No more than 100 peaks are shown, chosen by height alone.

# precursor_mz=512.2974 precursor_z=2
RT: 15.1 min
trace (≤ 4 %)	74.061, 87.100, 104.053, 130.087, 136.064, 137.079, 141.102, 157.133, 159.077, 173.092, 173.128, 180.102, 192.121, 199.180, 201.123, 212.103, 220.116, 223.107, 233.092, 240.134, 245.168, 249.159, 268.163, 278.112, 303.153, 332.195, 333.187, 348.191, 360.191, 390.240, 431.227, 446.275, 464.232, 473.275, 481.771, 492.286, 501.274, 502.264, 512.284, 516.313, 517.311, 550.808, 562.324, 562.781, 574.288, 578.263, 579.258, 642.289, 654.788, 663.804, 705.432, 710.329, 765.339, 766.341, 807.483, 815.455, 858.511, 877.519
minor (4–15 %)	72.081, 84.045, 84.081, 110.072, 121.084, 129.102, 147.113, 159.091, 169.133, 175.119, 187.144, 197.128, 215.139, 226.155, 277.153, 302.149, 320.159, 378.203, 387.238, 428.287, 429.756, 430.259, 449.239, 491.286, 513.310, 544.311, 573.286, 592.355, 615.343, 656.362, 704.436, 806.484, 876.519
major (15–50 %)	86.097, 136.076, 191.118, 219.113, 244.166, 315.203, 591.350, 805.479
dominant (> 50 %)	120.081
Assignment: FATIYLAPK
Confidence: secure, 99%
Lower-ranked matches: -
Modified residues: none
Molecular formula: C51H78N10O12
Theoretical neutral mass: 1022.5801 Da
Mass error: +0.2 ppm
Share of listed intensity explained: 77%
Backbone bonds with an ion: 8 of 8
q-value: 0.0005
Assigned peaks:
- 147.113: y1 +K
- 244.166: y2 +P
- 315.203: y3 +A
- 428.287: y4 +L
- 591.350: y5 +Y
- 704.436: y6 +I
- 805.479: y7 +T
- 876.519: y8 +A
- 219.113: b2 +FA
- 320.159: b3 +T
- 129.102: y1-H2O
- 130.087: y1-NH3
- 226.155: y2-H2O
- 858.511: y8-H2O
- 429.756: y8-H2O^2
- 302.149: b3-H2O
- 191.118: a2
- 173.092: int(AT)
- 187.144: int(TI-CO)
- 197.128: int(TI-H2O)
- 215.139: int(TI)
- 249.159: int(IY-CO)
- 277.153: int(IY)
- 348.191: int(YLA)
- 360.191: int(TIY-H2O)
- 378.203: int(TIY)
- 390.240: int(IYL)
- 449.239: int(ATIY)
- 491.286: int(TIYL)
- 74.061: Imm-T
- 84.081: Imm-K-NH3
- 86.097: Imm-L/I
- 120.081: Imm-F
- 136.076: Imm-Y
- 87.100: Imm-L/I iso1
- 121.084: Imm-F iso1
- 137.079: Imm-Y iso1
- 192.121: a2 iso1
- 220.116: b2 iso1
- 245.168: y2 iso1
- 303.153: b3-H2O iso1
- 430.259: y8-H2O^2 iso1
- 492.286: int(TIYL) iso1
- 592.355: y5 iso1
- 806.484: y7 iso1
- 807.483: y7 iso2
- 877.519: y8 iso1

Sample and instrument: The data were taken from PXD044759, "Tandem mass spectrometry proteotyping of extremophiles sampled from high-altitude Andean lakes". Conditions of this sample: organism: unclassified Chromatiaceae bacterium; strain: isolate SS13; material: cells. The peptides come from proteins digested with trypsin. Instrument | Q Exactive HF.